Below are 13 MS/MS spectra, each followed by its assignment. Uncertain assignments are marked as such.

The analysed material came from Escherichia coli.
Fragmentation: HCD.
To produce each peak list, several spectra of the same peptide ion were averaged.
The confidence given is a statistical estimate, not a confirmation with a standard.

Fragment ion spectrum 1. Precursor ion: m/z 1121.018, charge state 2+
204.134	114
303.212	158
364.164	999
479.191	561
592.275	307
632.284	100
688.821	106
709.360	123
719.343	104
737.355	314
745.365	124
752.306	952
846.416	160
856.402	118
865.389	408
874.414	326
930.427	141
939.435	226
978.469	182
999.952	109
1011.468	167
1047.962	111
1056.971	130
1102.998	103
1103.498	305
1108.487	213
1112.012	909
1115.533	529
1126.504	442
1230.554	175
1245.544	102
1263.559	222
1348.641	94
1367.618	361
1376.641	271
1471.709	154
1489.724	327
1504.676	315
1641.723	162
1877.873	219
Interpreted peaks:
204.134 → y2
364.164 → y3
479.191 → y4
592.275 → y5
752.306 → y6
865.389 → y7
978.469 → y8
1115.533 → y9
1230.554 → y10
1367.618 → y11
1504.676 → y12
1641.723 → y13
999.952 → y16 2+
737.355 → b6
874.414 → b7
1011.468 → b8
1126.504 → b9
1263.559 → b10
632.284 → b10 2+
1376.641 → b11
688.821 → b11 2+
1489.724 → b12
745.365 → b12 2+
1877.873 → b15
939.435 → b15 2+
1047.962 → b17 2+
719.343 → b6-H2O
856.402 → b7-H2O
1108.487 → b9-H2O
1245.544 → b10-H2O
1471.709 → b12-H2O
930.427 → b15-H2O 2+
709.360 → a6
846.416 → a7
1348.641 → a11
1112.012 → precursor-H2O 2+
Call: ELTQQHHHDHLIC[+57.0215]LDC[+57.0215]GK (very strong, 99%)
From protein: Ferric uptake regulation protein (fur, P0A9A9)
Location: 81-98

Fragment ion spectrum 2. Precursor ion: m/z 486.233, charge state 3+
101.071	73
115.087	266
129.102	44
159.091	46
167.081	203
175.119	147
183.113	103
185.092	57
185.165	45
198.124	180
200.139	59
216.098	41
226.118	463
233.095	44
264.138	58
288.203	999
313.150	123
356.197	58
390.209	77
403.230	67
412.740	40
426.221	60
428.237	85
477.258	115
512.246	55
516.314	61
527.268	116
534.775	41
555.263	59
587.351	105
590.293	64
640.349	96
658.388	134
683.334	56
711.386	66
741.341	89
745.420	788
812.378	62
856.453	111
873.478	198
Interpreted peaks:
175.119 → y1
390.209 → y3
527.268 → y4
264.138 → y4 2+
640.349 → y5
711.386 → y6
356.197 → y6 2+
412.740 → y7 2+
477.258 → y8 2+
534.775 → y9 2+
590.293 → y10-NH3 2+
233.095 → a2
101.071 → imm. Q
Call: EMQDELALHSQR (very strong, 99%)
From protein: Acetyl-CoA acetyltransferase (atoB, P76461)
Location: 174-185

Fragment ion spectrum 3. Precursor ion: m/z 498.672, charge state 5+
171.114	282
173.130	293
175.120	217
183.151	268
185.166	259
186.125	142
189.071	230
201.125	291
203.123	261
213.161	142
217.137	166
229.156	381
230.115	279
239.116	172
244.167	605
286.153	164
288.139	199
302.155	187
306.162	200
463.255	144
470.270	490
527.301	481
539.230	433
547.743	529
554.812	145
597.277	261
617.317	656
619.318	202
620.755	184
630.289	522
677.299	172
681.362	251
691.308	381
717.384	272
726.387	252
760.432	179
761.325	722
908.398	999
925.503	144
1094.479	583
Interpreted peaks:
244.167 → y2
527.301 → y4
925.503 → y8
463.255 → y8 2+
554.812 → b11 2+
726.387 → b16 2+
717.384 → b16-H2O 2+
230.115 → internal ATG
302.155 → internal GML
Call: EAIKRAEAAPAATGGGIPGMLPWPK (strong, 90%)
From protein: Dihydrolipoyllysine-residue acetyltransferase component of pyruvate dehydrogenase complex (aceF, P06959)
Location: 367-391

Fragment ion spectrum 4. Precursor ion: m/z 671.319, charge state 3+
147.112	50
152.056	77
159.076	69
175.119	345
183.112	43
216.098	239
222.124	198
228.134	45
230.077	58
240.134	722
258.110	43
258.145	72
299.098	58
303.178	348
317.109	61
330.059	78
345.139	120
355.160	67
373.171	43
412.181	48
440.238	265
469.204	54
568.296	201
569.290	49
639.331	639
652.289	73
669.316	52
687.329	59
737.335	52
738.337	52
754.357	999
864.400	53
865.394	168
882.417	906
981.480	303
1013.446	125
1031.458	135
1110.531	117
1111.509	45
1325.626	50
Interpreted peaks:
175.119 → y1
303.178 → y2
440.238 → y3
568.296 → y4
639.331 → y5
754.357 → y6
882.417 → y7
981.480 → y8
1110.531 → y9
1325.626 → y11
258.145 → b2
373.171 → b3
687.329 → b6
1031.458 → b9
737.335 → y6-NH3
865.394 → y7-NH3
240.134 → b2-H2O
355.160 → b3-H2O
469.204 → b4-H2O
669.316 → b6-H2O
1013.446 → b9-H2O
216.098 → internal SQ
228.134 → internal VQ
230.077 → internal N[+0.9840]N
258.110 → internal QE
299.098 → internal N[+0.9840]NS-H2O
317.109 → internal N[+0.9840]NS
345.139 → internal SQE
569.290 → y4 isotope
Call: EKN[+0.9840]NSLSQEVQN[+0.9840]AQHQR (strong, 90%); alternatively EKNN[+0.9840]SLSQEVQN[+0.9840]AQHQR (very weak, 10%)
These differ only in where the modification sits.
From protein: Cell division protein ZapB (zapB, P0AF36)
Location: 34-50

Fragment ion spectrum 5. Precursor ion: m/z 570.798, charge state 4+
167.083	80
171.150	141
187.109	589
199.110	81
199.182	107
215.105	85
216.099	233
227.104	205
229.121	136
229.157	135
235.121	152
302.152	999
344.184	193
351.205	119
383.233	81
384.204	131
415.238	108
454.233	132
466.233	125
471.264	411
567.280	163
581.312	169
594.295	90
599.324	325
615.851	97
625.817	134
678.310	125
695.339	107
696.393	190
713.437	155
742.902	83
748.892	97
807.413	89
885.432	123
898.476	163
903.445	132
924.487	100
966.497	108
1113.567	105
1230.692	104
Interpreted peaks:
713.437 → y6
1230.692 → y10
615.851 → y10 2+
898.476 → y15 2+
599.324 → y15 3+
Call: E[-18.0106]M[+15.9949]LLDAIEHPEKYPNLTIR (weak, 60%)

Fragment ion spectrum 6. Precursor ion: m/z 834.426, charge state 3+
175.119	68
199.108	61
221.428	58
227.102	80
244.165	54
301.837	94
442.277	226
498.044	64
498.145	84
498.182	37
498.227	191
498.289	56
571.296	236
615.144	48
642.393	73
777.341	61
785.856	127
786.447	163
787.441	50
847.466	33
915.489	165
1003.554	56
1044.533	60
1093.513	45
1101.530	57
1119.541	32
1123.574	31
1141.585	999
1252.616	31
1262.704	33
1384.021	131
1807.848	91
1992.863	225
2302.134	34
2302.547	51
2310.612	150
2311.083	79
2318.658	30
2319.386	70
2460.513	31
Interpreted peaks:
175.119 → y1
442.277 → y4
642.393 → y6
786.447 → y8
915.489 → y9
1044.533 → y10
1141.585 → y11
571.296 → y11 2+
1119.541 → b10
1123.574 → y11-H2O
1252.616 → y12-NH3
1101.530 → b10-H2O
1262.704 → b12-H3PO4
199.108 → internal PE-CO
227.102 → internal PE
787.441 → y8 isotope
Call: EQSKPVT[+79.9663]IVGLQPEEGSSIPGIR (weak, 45%); alternatively EQS[+79.9663]KPVTIVGLQPEEGSSIPGIR (weak, 45%)
These differ only in where the modification sits.
From protein: Cysteine synthase B (cysM, P16703)
Location: 188-210

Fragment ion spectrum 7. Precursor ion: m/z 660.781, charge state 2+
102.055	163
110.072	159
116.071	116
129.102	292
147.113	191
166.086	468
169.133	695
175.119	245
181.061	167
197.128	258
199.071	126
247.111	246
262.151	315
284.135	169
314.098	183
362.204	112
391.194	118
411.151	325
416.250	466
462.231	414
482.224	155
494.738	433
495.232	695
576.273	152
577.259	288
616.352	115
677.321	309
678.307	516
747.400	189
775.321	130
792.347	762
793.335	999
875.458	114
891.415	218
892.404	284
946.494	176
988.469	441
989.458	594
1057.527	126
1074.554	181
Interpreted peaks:
175.119 → y1
262.151 → y2
391.194 → y3
462.231 → y4
577.259 → y5
678.307 → y6
793.335 → y7
892.404 → y8
989.458 → y9
495.232 → y9 2+
775.321 → y7-H2O
199.071 → b2-H2O
314.098 → b3-H2O
411.151 → b4-H2O
102.055 → a1
169.133 → internal PV-CO
197.128 → internal PV
Call: ESDPVDTN[+0.9840]AESR (very strong, 99%)
From protein: Periplasmic beta-glucosidase (bglX, P33363)
Location: 370-381

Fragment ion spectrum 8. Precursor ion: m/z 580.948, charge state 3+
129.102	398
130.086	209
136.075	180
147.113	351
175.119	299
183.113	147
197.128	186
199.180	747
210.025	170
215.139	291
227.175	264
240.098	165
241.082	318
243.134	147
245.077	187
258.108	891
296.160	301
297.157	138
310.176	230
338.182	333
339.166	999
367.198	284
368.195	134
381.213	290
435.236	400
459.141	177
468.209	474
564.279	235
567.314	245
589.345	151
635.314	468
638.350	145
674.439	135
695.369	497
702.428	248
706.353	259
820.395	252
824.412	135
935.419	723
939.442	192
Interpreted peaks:
147.113 → y1
310.176 → y2
381.213 → y3
567.314 → y5
638.350 → y6
695.369 → y7
824.412 → y8
939.442 → y9
243.134 → b2
129.102 → y1-H2O
130.086 → y1-NH3
296.160 → b3-H2O
367.198 → b4-H2O
215.139 → a2
240.098 → internal EGA-H2O
258.108 → internal EGA
136.075 → imm. Y
368.195 → b4-H2O isotope
Call: ELAAATSSADEGASVAYK (very strong, 99%)
From protein: UPF0381 protein YiiS (yiiS, P32162)
Location: 49-66

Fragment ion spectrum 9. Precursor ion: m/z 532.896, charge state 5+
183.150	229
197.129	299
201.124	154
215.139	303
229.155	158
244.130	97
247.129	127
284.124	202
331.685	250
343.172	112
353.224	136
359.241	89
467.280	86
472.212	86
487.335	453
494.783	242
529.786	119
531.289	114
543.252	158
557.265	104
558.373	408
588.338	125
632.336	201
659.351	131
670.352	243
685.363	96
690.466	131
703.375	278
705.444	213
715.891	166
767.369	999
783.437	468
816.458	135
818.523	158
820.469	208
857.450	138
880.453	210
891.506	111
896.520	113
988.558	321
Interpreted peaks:
487.335 → y4
558.373 → y5
705.444 → y6
353.224 → y6 2+
820.469 → y7
891.506 → y8
988.558 → y9
494.783 → y9 2+
588.338 → y16 3+
670.352 → b6
767.369 → b7-H2O
880.453 → b8-H2O
215.139 → a2
201.124 → internal LS
284.124 → internal PAD
343.172 → internal RAD
472.212 → internal ERAD
Call: ELAERADLPLLSHNLPADFAALRK (strong, 90%)
From protein: Threonine synthase (thrC, P00934)
Location: 399-422

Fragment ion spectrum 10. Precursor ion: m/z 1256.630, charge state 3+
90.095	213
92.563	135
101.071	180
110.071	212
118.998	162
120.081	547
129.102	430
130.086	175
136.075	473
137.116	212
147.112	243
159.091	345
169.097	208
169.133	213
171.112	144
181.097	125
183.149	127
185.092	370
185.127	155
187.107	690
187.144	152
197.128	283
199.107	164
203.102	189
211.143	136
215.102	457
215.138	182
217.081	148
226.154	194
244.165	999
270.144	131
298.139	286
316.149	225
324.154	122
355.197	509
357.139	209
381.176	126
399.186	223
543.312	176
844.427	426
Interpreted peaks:
147.112 → y1
244.165 → y2
187.107 → y3 2+
543.312 → y5
215.102 → b2
316.149 → b3
129.102 → y1-H2O
130.086 → y1-NH3
226.154 → y2-H2O
355.197 → y3-H2O
298.139 → b3-H2O
399.186 → b4-H2O
169.097 → internal AP
169.133 → internal PV-CO
171.112 → internal AV
183.149 → internal PI-CO
185.092 → internal TT-H2O
185.127 → internal IA
187.144 → internal TL-CO
197.128 → internal PV
203.102 → internal TT
211.143 → internal PI
215.138 → internal TL
217.081 → internal DT
324.154 → internal PEP
381.176 → internal PDAP
120.081 → imm. F
Call: DVTTGDTLC[+57.0215]DPDAPIILERMEFPEPVISIAVEPK (weak, 60%)

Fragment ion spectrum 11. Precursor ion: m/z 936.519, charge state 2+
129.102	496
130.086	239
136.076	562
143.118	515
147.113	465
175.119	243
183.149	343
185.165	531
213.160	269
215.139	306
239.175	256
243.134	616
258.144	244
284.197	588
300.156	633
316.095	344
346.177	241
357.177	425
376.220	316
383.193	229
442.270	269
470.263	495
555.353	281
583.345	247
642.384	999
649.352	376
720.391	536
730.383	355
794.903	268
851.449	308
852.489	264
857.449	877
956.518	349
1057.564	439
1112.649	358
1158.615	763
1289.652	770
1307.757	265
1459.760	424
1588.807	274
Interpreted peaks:
147.113 → y1
852.489 → y8
1112.649 → y10
129.102 → y1-H2O
130.086 → y1-NH3
316.095 → b3-H2O
383.193 → b4-CH4SO
Call: EM[+15.9949]GLSLIFIAHDLAVVK (weak, 60%); alternatively GQARKTIASNAITINGEK (very weak, 10%)
The fragments do not clearly separate these candidates.

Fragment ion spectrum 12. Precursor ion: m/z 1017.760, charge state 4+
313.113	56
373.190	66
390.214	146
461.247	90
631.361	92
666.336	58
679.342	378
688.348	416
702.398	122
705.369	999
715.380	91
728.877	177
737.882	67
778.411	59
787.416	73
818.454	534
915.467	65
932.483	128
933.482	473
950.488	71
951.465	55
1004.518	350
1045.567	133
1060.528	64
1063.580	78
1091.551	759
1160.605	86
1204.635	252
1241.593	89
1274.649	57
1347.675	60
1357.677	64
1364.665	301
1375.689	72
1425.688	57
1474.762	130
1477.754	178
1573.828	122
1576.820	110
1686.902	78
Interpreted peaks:
390.214 → y3
461.247 → y4
705.369 → y6
818.454 → y7
933.482 → y8
1004.518 → y9
1091.551 → y10
1204.635 → y11
1364.665 → y12
1477.754 → y13
1576.820 → y14
688.348 → y6-NH3
915.467 → y8-H2O
373.190 → internal VLC[+57.0215]
Call: DTGVC[+57.0215]AASVRKFNQLATEIDN[+0.9840]TVVLC[+57.0215]ISADLPFAQSR (weak, 60%); alternatively DTGVC[+57.0215]AASVRKFN[+0.9840]QLATEIDNTVVLC[+57.0215]ISADLPFAQSR (very weak, 30%)
These differ only in where the modification sits.
From protein: Thiol peroxidase (tpx, P0A862)
Location: 57-93

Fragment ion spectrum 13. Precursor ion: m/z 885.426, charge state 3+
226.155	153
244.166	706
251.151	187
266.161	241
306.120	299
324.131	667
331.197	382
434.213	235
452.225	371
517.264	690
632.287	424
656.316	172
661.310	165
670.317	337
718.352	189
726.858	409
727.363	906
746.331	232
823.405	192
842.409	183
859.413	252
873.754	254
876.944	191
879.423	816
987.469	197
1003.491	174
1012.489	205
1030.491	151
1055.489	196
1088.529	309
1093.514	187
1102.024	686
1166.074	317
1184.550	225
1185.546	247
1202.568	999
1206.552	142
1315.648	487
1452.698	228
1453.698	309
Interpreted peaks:
244.166 → y2
331.197 → y3
517.264 → y5
632.287 → y6
746.331 → y7
859.413 → y8
987.469 → y9
1088.529 → y10
1315.648 → y12
1102.024 → y21 2+
1166.074 → y22 2+
823.405 → y23 3+
842.409 → y24 3+
324.131 → b3
452.225 → b4
1055.489 → b11
1202.568 → b12
670.317 → b13 2+
1452.698 → b14
726.858 → b14 2+
226.155 → y2-H2O
876.944 → y16-NH3 2+
1093.514 → y21-NH3 2+
306.120 → b3-H2O
434.213 → b4-H2O
1184.550 → b12-H2O
1185.546 → b12-NH3
661.310 → b13-H2O 2+
718.352 → b14-NH3 2+
1003.491 → b19-NH3 2+
879.423 → precursor-H2O 3+
251.151 → internal HL
266.161 → internal HK
1453.698 → b14 isotope
Call: EGHKGSMASVAFHLNTQLNN[+0.9840]GESPK (very strong, 98%)
From protein: ADP-L-glycero-D-manno-heptose-6-epimerase (hldD, P67910)
Location: 175-199